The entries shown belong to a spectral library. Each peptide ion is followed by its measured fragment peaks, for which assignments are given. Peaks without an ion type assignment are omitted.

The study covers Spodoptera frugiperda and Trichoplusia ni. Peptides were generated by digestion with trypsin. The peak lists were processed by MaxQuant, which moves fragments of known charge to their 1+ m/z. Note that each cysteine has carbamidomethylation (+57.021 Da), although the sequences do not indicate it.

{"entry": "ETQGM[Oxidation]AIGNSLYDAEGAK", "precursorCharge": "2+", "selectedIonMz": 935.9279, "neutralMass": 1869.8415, "x": [129.1025, 130.0864, 136.0757, 147.1129, 186.0870, 205.0643, 212.1031, 213.0871, 218.1501, 230.1136, 275.1715, 276.1014, 333.1227, 341.1457, 386.2037, 398.1672, 404.2144, 416.1789, 475.2541, 545.2023, 570.2518, 590.2789, 616.2383, 634.2499, 753.3411, 866.4265, 953.4574, 1067.5001, 1107.5013, 1124.5221, 1237.6056, 1308.6431, 1448.7021], "intensity": [15, 10, 6, 21, 7, 15, 8, 11, 8, 9, 44, 16, 9, 26, 9, 68, 25, 6, 55, 40, 6, 28, 19, 6, 32, 13, 21, 13, 11, 100, 31, 23, 11], "ann": ["y1-H2O", "y1-NH3", "imm Y", "y1", "int. QG", "int. GM[Oxidation]", "int. TQ-H2O", "b2-H2O", "y2", "int. TQ", "y3", "int. GM[Oxidation]A", "int. QGM[Oxidation]", "b3-H2O", "y4-H2O", "b4-H2O", "y4", "b4", "y5", "b5-H2O", "b6-CH4SO", "y6", "b6-H2O", "b6", "y7", "y8", "y9", "y10", "y11-NH3", "y11", "y12", "y13", "y15-CH4SO"]}
Estimated probability: 0.99

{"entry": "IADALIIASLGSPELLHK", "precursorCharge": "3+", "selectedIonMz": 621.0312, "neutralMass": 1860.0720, "x": [110.0716, 129.1023, 130.0864, 147.1128, 157.1335, 173.1285, 185.1285, 187.0712, 199.1075, 199.1805, 201.1233, 227.1022, 227.1751, 251.1508, 258.1084, 266.1612, 272.1595, 284.1719, 298.2121, 300.1552, 340.1860, 343.1967, 371.1927, 385.2444, 397.2552, 411.2994, 413.2395, 456.2829, 484.2796, 510.3399, 590.3307, 597.3623, 639.3817, 710.4433, 736.4343, 823.4653, 862.4777, 880.4872, 993.5752, 1080.6057, 1133.6335, 1151.6433, 1264.7223], "intensity": [23, 23, 13, 25, 71, 19, 63, 21, 6, 36, 25, 16, 29, 10, 33, 31, 14, 59, 27, 100, 14, 23, 57, 8, 22, 7, 37, 22, 54, 18, 8, 33, 6, 11, 67, 13, 12, 78, 23, 40, 8, 43, 24], "ann": ["imm H", "y1-H2O", "y1-NH3", "y1", "a2", "int. SL-CO", "b2", "int. AD", "int. PE-CO", "int. LI-CO", "int. SL", "int. PE", "int. LI", "int. LH", "int. ADA", "y2-H2O", "a3", "y2", "int. ALI", "b3", "int. PEL", "a4", "b4", "int. IIAS", "y3", "int. ALII", "int. DALI", "a5", "b5", "y4", "int. PELLH", "b6", "y5", "b7", "y6", "y7", "y8-H2O", "y8", "y9", "y10", "y11-H2O", "y11", "y12"]}
Estimated probability: 0.99

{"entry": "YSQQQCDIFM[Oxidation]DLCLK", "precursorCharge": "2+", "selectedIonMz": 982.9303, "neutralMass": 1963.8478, "x": [120.0810, 129.1024, 130.0865, 136.0757, 147.1128, 223.1076, 251.1018, 260.1970, 361.1496, 389.1476, 420.2273, 533.3115, 648.3417, 731.3766, 795.3721, 878.4410, 942.4421, 991.5272, 1106.5573, 1170.5529, 1266.5864, 1330.5867, 1441.6134], "intensity": [23, 40, 21, 100, 39, 15, 13, 22, 17, 11, 40, 28, 19, 12, 12, 34, 27, 14, 16, 12, 20, 16, 13], "ann": ["imm F", "y1-H2O", "y1-NH3", "imm Y", "y1", "a2", "b2", "y2", "b3-H2O", "int. CDI", "y3", "y4", "y5", "y6-CH4SO", "y6", "y7-CH4SO", "y7", "y8-CH4SO", "y9-CH4SO", "y9", "y10-CH4SO", "y10", "y11-NH3"]}
Estimated probability: 0.99

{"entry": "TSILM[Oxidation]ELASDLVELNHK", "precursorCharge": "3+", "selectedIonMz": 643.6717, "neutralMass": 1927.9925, "x": [110.0716, 129.1024, 130.0862, 147.1129, 161.0922, 171.0764, 173.1286, 189.0871, 199.1803, 201.1234, 215.1390, 227.1750, 229.1178, 243.1344, 249.0905, 252.1095, 261.1266, 266.1613, 277.0853, 284.1625, 302.1708, 316.1497, 365.1926, 372.1586, 374.2101, 381.1878, 390.1687, 398.2144, 475.2606, 494.2747, 503.2545, 511.3001, 622.3293, 623.3154, 640.3416, 673.3214, 691.3334, 722.3879, 739.4102, 852.4951, 950.4929, 967.5208, 1036.5367, 1054.5524, 1107.5710, 1125.5907, 1238.6768, 1367.7119, 1514.7513], "intensity": [32, 17, 11, 20, 55, 14, 24, 61, 22, 24, 22, 10, 13, 10, 15, 20, 35, 29, 61, 85, 24, 10, 7, 11, 8, 17, 99, 49, 11, 10, 19, 45, 18, 15, 100, 9, 18, 10, 84, 37, 8, 27, 10, 76, 24, 84, 22, 29, 8], "ann": ["imm H", "y1-H2O", "y1-NH3", "y1", "a2", "b2-H2O", "int. SI-CO", "b2", "int. IL-CO", "int. SI", "int. EL-CO", "int. IL", "int. DL", "int. EL", "int. M[Oxidation]E-CO", "int. NH", "int. LM[Oxidation]", "y2-H2O", "int. M[Oxidation]E", "b3-H2O", "b3", "int. SDL", "int. LNH", "int. LM[Oxidation]E-H2O", "int. ILM[Oxidation]", "y3-NH3", "int. LM[Oxidation]E", "y3", "y8-H2O^2+", "y4-NH3", "int. ILM[Oxidation]E", "y4", "y5-H2O", "y5-NH3", "y5", "b6-H2O", "b6", "y6-NH3", "y6", "y7", "y8-NH3", "y8", "y9-H2O", "y9", "y10-H2O", "y10", "y11", "y12", "y13"]}
Estimated probability: 0.99

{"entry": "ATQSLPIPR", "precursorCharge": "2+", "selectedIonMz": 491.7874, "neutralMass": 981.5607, "x": [145.0973, 155.0816, 158.0925, 173.0923, 175.1191, 241.6582, 255.1457, 272.1719, 283.1402, 370.1726, 482.3091, 595.3931, 682.4249, 792.4738, 793.4590, 810.4835], "intensity": [15, 17, 14, 12, 63, 7, 34, 33, 7, 8, 100, 16, 44, 13, 7, 18], "ann": ["a2", "b2-H2O", "y1-NH3", "b2", "y1", "y4^2+", "y2-NH3", "y2", "b3-H2O", "b4-H2O", "y4", "y5", "y6", "y7-H2O", "y7-NH3", "y7"]}
Estimated probability: 0.99